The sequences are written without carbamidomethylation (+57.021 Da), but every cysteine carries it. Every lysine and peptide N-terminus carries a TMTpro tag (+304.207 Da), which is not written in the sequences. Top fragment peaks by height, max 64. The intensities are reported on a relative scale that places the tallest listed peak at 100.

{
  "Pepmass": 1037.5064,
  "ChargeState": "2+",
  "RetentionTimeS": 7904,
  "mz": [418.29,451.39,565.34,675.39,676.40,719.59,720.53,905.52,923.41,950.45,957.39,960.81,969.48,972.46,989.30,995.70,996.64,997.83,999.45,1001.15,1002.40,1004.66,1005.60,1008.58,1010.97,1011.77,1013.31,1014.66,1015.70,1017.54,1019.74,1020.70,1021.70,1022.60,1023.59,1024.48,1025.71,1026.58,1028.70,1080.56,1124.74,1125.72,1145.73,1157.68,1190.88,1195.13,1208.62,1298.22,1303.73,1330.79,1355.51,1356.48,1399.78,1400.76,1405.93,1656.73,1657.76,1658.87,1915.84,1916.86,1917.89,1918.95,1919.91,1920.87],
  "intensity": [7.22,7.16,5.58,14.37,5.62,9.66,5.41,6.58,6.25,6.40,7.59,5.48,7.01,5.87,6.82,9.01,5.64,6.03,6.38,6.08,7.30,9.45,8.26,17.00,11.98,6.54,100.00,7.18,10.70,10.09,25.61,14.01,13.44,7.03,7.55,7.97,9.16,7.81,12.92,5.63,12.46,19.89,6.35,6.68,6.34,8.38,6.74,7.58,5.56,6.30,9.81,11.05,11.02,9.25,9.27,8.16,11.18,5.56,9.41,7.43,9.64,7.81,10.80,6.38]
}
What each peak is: y5 (675.39); y7 +CD (950.45); y9 +EE (1208.62); y10 +F (1355.51); y13 +STI (1656.73); b1 +L (418.29); b4 +STI (719.59); b6 +FE (995.70); b7 +E (1124.74); b9 +CD (1399.78); b11 +EE (1657.76); parent-H2O²⁺ (1028.70); y5 isotope (676.40); b4 isotope (720.53); b6 isotope (996.64); b9 isotope (1400.76); b11 isotope (1658.87)
Peptide call: LSTIFEECDEELER
Estimated probability: 90%
Could also be: none close
PTMs: only the fixed ones | Error: +4.1 ppm | Intensity explained: 23% | Cleavages seen: 7 of 13 | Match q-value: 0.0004 | Residues the ladder does not order: S2-I4, C8-D9, L12-R14

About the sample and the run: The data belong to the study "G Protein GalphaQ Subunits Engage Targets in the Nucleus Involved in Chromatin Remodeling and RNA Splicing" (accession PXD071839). The sample is from Homo sapiens. Experimental condition: strain: HEK293A; material: cells; extract: streptavidin pulldown of biotinylated proteins; multiplexed conditions: Galphaq(Q209L)-TurboID, Galphaq(wild type)-TurboID, TurboID-CaaX control. Proteolysis: trypsin. Instrument: Orbitrap Fusion, CID. Low-resolution MS/MS; allow 0.5 m/z on fragment masses.